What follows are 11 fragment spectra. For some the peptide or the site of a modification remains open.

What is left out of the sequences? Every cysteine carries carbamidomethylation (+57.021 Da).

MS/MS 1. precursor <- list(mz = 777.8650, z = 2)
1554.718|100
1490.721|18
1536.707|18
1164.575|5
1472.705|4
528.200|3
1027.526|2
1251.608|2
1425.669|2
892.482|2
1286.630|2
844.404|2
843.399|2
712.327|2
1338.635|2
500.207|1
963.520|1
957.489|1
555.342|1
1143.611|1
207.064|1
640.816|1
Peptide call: ESSSHAISM[Oxidation]SAYLR
Assignment confidence: fairly high, 90%
Theoretical neutral mass: 1553.7144 Da; Mass error: +0.7 ppm; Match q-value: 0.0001; Taxon: Mus musculus; Neutral mass: 1553.715 Da; Order taken from the database: A6-I7, S8-R14
Ion assignments:
500.207 a5
528.200 b5
712.327 b7
843.399 y7
844.404 y7 isotope
892.482 y8-CH4SO
963.520 y9-CH4SO
1027.526 y9
1164.575 y10
1251.608 y11
1338.635 y12
1425.669 y13
1554.718 precursor

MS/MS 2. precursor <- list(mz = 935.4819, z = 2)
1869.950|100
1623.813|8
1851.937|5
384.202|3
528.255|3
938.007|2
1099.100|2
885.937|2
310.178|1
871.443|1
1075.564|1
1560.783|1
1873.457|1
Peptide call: VFHSGPFVYANILDYK
Assignment confidence: fairly high, 90%
Theoretical neutral mass: 1868.9461 Da; Mass error: +1.7 ppm; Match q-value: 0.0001; Taxon: Mus musculus; Neutral mass: 1868.949 Da; Order taken from the database: S4-G5, P6-V8, Y9-D14, Y15-K16
Ion assignments:
310.178 y2
384.202 b3
528.255 b5
871.443 b8
885.937 y15++
1560.783 b14
1623.813 y14
1869.950 precursor

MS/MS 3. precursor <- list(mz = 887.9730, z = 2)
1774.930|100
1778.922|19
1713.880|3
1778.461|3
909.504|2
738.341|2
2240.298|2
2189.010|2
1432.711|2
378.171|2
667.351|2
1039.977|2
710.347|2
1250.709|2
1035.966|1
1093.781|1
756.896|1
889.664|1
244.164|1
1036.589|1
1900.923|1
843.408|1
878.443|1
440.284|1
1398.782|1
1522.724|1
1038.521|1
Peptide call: YVDFGGVKPVGSEPVPK
Assignment confidence: fairly high, 90%
Theoretical neutral mass: 1773.9301 Da; Mass error: +0.7 ppm; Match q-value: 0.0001; Taxon: Mus musculus; Neutral mass: 1773.931 Da; Order taken from the database: Y1-V2, G5-V7, P9-E13, P16-K17
Ion assignments:
244.164 y2
378.171 b3
440.284 y4
710.347 a7
738.341 b7
756.896 y15++
909.504 y9
1250.709 y13
1432.711 b14
1774.930 precursor

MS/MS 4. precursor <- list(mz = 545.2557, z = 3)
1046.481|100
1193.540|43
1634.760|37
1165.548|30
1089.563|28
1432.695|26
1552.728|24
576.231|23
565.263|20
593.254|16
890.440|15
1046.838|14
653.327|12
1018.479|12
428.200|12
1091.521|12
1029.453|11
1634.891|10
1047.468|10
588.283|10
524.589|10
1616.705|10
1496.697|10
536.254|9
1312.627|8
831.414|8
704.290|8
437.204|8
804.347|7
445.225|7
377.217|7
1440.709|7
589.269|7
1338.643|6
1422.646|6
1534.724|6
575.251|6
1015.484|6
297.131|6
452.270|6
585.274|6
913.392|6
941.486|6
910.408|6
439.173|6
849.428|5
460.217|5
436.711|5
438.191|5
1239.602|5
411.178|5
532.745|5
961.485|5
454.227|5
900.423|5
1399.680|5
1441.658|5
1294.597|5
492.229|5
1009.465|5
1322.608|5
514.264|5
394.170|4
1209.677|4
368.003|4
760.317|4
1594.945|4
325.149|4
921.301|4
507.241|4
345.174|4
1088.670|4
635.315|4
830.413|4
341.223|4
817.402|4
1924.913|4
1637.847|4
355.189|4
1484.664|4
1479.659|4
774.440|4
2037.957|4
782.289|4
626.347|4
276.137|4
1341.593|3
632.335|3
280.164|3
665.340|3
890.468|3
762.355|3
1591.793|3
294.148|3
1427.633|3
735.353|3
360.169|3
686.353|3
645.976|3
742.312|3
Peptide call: HGFNHQT[Dehydrated]LEFFM[Oxidation]K
Assignment confidence: fairly high, 85%
Lower-ranked matches: something unlisted [very low, 15%]
Theoretical neutral mass: 1632.7507 Da; Mass error: -3.3 ppm; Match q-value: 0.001; Taxon: Mus musculus; Neutral mass: 1632.745 Da; Order taken from the database: G2-H5, Q6-T7, L8-E9, M12-K13
Ion assignments:
276.137 y2-H2O
294.148 y2
297.131 b5++
377.217 y3-CH4SO
394.170 b7-NH3++
438.191 b4-H2O
439.173 b4-NH3
454.227 int QT[Dehydrated]LE
565.263 a5
575.251 b5-H2O
576.231 b5-NH3
588.283 y4
593.254 b5
653.327 y5-CH4SO
704.290 b6-NH3
804.347 b7
830.413 y6
900.423 b8-NH3
1018.479 a9
1029.453 b9-NH3
1046.481 b9
1165.548 a10
1193.540 b10
1322.608 b11-H2O
1422.646 y11-NH3
1432.695 y12-CH4SO
1479.659 y12-NH3
1496.697 y12

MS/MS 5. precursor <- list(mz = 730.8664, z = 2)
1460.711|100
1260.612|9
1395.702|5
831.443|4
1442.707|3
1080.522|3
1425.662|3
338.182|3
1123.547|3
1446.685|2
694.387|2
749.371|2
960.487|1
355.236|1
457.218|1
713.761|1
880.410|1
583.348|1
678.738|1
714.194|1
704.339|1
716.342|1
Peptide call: TVHYEHGFTITR
Assignment confidence: fairly high, 90%
Theoretical neutral mass: 1459.7208 Da; Mass error: -1.8 ppm; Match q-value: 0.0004; Taxon: Mus musculus; Neutral mass: 1459.718 Da; Order taken from the database: T1-V2, G7-R12
Ion assignments:
338.182 b3
694.387 y6
831.443 y7
960.487 y8
1123.547 y9
1260.612 y10

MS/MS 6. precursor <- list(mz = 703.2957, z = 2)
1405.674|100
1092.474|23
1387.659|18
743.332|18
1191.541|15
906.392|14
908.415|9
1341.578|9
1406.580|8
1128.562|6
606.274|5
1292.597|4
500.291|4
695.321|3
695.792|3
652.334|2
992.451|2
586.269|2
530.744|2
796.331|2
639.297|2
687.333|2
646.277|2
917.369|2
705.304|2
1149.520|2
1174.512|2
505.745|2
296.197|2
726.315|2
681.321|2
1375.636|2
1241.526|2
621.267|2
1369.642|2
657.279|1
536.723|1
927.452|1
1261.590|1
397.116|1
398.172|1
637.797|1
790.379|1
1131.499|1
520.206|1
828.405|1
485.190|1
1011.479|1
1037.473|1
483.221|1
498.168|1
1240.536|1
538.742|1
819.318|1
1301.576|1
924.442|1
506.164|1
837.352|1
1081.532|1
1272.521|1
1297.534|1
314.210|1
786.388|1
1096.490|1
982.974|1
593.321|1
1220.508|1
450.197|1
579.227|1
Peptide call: NHMHFGAITCAM[Oxidation]
Assignment confidence: medium, 70%
Lower-ranked matches: something unlisted [very low, 30%]
Neutral mass: 1404.577 Da
Ion assignments:
397.116 y3
398.172 b7++
498.168 y4
520.206 b4
646.277 y11++
908.415 b8
992.451 b9-NH3
1240.536 b11

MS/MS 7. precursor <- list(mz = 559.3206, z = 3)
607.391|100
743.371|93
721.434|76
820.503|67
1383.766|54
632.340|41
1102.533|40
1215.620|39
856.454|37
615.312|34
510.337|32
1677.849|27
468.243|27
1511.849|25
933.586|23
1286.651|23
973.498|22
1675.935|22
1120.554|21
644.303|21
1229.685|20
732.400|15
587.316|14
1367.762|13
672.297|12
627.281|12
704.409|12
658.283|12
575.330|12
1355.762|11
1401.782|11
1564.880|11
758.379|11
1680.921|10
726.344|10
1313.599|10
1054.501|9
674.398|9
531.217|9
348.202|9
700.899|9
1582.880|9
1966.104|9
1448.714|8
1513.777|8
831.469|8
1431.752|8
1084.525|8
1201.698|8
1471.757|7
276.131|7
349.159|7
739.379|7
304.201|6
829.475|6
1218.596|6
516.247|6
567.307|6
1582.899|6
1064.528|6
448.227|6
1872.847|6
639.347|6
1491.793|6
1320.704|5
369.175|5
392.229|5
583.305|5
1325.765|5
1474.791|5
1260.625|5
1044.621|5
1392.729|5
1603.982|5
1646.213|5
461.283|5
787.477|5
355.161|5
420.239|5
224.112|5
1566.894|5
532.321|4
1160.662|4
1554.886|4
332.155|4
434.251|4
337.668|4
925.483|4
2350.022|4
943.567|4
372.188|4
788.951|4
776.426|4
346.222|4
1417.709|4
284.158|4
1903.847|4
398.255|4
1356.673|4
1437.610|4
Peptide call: VLS[Dehydrated]GEFQIVNPHLLK
Assignment confidence: low, 50%
Lower-ranked matches: VLSGE[Dehydrated]FQIVNPHLLK [very low, 35%]
Positional isomers that this scan does not fully resolve.
Taxon: Mus musculus; Neutral mass: 1674.940 Da
Ion assignments for the first candidate:
276.131 int FQ
304.201 y5++
348.202 int PHL
349.159 int NPH
369.175 int LS[Dehydrated]GE
448.227 int VNPH
461.283 int PHLL
468.243 b5
510.337 y4
587.316 a6
607.391 y5
615.312 b6
704.409 y6-NH3
721.434 y6
726.344 b7-NH3
732.400 y13++
743.371 b7
788.951 y14++
820.503 y7
856.454 b8
933.586 y8
1044.621 y9-NH3
1286.651 b12-NH3

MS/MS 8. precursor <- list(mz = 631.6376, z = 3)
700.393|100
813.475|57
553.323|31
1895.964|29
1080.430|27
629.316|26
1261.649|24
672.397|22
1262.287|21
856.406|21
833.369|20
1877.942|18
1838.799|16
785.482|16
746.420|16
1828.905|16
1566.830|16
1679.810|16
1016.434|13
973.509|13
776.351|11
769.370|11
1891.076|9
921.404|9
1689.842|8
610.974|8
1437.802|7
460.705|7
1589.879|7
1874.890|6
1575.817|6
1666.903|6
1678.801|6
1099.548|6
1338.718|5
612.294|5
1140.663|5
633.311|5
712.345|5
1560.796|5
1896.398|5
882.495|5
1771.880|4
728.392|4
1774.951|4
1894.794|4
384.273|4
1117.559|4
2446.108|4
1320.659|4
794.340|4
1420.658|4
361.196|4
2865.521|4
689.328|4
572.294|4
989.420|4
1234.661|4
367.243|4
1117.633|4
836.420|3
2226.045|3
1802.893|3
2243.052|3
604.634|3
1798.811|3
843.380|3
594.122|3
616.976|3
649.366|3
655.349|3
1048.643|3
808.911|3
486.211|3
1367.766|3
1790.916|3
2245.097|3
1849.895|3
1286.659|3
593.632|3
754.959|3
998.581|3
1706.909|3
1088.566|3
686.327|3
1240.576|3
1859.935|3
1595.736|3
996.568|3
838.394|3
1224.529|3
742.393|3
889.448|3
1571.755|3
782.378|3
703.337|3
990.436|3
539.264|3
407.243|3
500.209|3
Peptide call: RPLWFICSGM[Oxidation]GT[Dehydrated]QWR
Assignment confidence: fairly high, 85%
Lower-ranked matches: something unlisted [very low, 15%]
Theoretical neutral mass: 1891.8974 Da; Mass error: -3.4 ppm; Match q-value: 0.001; Taxon: Mus musculus; Neutral mass: 1891.891 Da; Order taken from the database: R1-L3, T12-Q13, W14-R15
Ion assignments:
361.196 y2
367.243 b3
407.243 b6++
460.705 y8++
553.323 b4
572.294 y4
612.294 y5-NH3
629.316 y5
672.397 a5
700.393 b5
769.370 y7-CH4SO
776.351 y6
785.482 a6
813.475 b6
833.369 y7
856.406 y8-CH4SO
973.509 b7
1016.434 y9-CH4SO
1080.430 y9
1099.548 b9-H2O
1117.559 b9

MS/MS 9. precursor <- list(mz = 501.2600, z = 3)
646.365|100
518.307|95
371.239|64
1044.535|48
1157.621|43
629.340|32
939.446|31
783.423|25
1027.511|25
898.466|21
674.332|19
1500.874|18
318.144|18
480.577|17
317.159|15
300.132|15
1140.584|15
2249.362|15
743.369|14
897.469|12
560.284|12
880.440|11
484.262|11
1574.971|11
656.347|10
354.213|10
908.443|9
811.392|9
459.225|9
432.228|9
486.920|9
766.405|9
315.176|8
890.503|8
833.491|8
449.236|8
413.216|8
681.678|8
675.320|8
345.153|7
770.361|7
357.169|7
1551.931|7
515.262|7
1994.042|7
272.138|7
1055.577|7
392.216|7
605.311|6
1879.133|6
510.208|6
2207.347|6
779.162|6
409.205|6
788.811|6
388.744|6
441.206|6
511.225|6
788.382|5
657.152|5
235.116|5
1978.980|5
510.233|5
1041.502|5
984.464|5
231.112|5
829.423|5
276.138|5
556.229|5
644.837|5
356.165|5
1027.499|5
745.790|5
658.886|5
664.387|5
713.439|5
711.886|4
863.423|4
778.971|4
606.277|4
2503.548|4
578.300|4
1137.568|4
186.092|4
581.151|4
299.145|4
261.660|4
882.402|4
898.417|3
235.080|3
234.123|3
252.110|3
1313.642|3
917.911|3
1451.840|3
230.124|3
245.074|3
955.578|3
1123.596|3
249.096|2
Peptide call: NT[Dehydrated]FLFNHQFPVR
Assignment confidence: fairly high, 85%
Lower-ranked matches: something unlisted [very low, 15%]
Theoretical neutral mass: 1500.7626 Da; Mass error: -3.0 ppm; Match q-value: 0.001; Taxon: Mus musculus; Neutral mass: 1500.758 Da; Order taken from the database: N1-F3, P10-R12
Ion assignments:
231.112 int T[Dehydrated]F
252.110 int NH
315.176 y5-NH3++
317.159 a3
345.153 b3
354.213 y3-NH3
371.239 y3
392.216 y6++
449.236 y7++
518.307 y4
605.311 b5
606.277 b10-NH3++
629.340 y5-NH3
646.365 y5
783.423 y6
880.440 y7-NH3
897.469 y7
984.464 b8
1027.511 y8-NH3
1044.535 y8
1140.584 y9-NH3
1157.621 y9

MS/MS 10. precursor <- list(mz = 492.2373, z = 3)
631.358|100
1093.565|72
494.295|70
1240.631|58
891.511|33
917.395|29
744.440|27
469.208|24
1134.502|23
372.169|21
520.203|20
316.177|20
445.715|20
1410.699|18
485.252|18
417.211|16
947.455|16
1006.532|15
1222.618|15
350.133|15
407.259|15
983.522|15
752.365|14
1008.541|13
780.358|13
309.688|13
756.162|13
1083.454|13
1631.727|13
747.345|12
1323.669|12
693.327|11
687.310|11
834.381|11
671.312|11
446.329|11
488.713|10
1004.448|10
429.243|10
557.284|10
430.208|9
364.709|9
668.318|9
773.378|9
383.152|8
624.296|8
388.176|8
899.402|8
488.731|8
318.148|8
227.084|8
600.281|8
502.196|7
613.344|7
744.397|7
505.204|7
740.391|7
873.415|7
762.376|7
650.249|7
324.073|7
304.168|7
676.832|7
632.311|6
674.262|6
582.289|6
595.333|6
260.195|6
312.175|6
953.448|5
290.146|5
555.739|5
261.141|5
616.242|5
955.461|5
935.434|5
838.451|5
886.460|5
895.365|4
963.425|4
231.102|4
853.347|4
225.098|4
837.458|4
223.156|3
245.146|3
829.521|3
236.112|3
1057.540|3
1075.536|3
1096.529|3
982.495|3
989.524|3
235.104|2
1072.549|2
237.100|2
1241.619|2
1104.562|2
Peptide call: SM[Oxidation]FSDFLHSFLK
Assignment confidence: high, 99%
Theoretical neutral mass: 1473.6962 Da; Mass error: -4.2 ppm; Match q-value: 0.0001; Taxon: Mus musculus; Neutral mass: 1473.690 Da; Order taken from the database: S1-M2, L11-K12
Ion assignments:
260.195 y2
316.177 y5++
350.133 int FSD
407.259 y3
485.252 int FLHS
494.295 y4
520.203 b5-CH4SO
613.344 y5-H2O
631.358 y5
744.440 y6
780.358 b7-CH4SO
891.511 y7
1004.448 b9-CH4SO
1006.532 y8
1075.536 y9-H2O
1093.565 y9
1222.618 y10-H2O
1240.631 y10
1323.669 y11-CH4SO

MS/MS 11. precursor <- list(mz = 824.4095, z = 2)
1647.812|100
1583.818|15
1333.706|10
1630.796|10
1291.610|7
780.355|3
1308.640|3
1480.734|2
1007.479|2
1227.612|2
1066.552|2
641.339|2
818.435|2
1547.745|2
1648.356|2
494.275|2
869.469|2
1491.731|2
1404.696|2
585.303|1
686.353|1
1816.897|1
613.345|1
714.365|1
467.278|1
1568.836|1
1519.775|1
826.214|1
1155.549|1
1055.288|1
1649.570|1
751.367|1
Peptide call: VGSLHFNITEDM[Oxidation]LR
Assignment confidence: fairly high, 90%
Theoretical neutral mass: 1646.8086 Da; Mass error: -2.5 ppm; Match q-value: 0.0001; Taxon: Mus musculus; Neutral mass: 1646.804 Da; Order taken from the database: V1-G2, N7-I8, T9-R14
Ion assignments:
494.275 b5
613.345 a6
641.339 b6
780.355 y6
1007.479 y8
1227.612 y10-CH4SO
1291.610 y10
1404.696 y11
1491.731 y12
1647.812 precursor

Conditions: The sample was prepared from Mus musculus. The peptides result from digestion with trypsin. Which instrument? timsTOF Pro. Where isotope peaks gave a fragment's charge, it was converted to its singly charged m/z.